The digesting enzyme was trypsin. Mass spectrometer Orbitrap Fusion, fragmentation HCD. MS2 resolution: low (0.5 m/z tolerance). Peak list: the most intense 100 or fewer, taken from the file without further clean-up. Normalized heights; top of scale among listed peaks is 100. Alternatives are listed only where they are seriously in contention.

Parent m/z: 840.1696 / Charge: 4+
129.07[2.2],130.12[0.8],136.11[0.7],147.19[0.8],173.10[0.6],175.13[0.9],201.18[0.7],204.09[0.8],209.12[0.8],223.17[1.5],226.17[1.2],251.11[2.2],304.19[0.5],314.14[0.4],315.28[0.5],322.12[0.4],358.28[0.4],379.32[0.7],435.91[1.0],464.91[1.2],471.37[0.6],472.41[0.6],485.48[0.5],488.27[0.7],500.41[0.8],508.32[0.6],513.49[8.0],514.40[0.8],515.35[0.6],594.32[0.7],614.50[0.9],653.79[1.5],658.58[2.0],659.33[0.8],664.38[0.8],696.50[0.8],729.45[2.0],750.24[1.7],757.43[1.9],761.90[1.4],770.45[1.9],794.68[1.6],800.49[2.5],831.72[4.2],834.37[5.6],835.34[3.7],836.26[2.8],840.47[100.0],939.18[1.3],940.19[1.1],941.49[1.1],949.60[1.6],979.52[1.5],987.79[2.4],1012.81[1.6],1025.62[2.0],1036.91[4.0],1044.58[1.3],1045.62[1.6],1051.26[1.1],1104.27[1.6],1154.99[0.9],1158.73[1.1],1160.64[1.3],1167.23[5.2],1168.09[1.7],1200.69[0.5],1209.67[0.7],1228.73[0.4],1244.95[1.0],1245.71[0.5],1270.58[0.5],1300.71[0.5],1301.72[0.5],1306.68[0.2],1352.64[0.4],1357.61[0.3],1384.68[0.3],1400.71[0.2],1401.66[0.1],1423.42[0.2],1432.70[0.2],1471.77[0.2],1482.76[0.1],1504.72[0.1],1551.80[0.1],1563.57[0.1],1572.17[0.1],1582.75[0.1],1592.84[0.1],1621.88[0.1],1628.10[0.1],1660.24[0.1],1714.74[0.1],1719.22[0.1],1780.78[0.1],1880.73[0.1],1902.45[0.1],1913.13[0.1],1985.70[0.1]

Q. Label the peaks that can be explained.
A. Y immonium (136.11); y1 (175.13); a2 (223.17); b2 (251.11); b3-H2O (304.19); b3 (322.12); b7++ (379.32); b8++ (435.91); y10++ (464.91); y5 (488.27); y16+++ (500.41); y11++ (513.49); b6 (594.32); y13++ (614.50); y8 (729.45); y16++ (750.24); b7 (757.43); y9 (800.49); y19++ (939.18); b9 (941.49); y20++ (987.79); y11 (1025.62); y31+++ (1036.91); y21++ (1044.58); b22++ (1167.23); y25++ (1244.95); b12 (1270.58); b13 (1384.68)

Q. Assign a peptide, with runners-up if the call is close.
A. HLATGNYLAAEENPSYKGDVSDPKAAGLGAQGR (prob. 0.99)

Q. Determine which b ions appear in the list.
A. b2, b3, b6, b7, b8, b9, b12, b13 and b22.

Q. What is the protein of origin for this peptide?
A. Inositol 1,4,5-trisphosphate-gated calcium channel ITPR3 (Itpr3, P70227), residues 308 to 340.

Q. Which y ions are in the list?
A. y1, y5, y8, y9, y10, y11, y13, y16, y19, y20, y21, y25 and y31.